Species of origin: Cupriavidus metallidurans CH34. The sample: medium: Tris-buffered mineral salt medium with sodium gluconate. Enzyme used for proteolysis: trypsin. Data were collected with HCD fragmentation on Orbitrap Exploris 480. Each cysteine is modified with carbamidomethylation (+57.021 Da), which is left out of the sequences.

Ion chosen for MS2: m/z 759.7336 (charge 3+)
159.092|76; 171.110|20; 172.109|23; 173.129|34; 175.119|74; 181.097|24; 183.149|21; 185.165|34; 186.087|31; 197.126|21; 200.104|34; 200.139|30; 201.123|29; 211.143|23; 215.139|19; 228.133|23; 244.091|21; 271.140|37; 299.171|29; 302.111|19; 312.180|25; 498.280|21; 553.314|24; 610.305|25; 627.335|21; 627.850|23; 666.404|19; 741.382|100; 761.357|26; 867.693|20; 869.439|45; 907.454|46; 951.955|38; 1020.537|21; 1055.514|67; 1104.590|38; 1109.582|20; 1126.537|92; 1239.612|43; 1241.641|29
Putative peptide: QAALGDALANLLAWQGWSVHR
Confidence in the match: probable
Mods: none; Precursor mass error: -1.1 ppm; Share of listed intensity explained: 46%; Protein: Arginine--tRNA ligase (argS, Q1LS94); Protein positions: 145-165; Taxon: Cupriavidus metallidurans; Neutral mass: 2276.179 Da
Interpreted peaks: imm. W = 159.09; a2 = 172.11; y1 = 175.12; int(AN) = 186.09; b2 = 200.10; int(NL-CO) = 200.14; int(NL) = 228.13; int(GDA) = 244.09; b3 = 271.14; int(LAN) = 299.17; y2 = 312.18; y4 = 498.28; y6 = 741.38; y7 = 869.44; y8 = 1055.51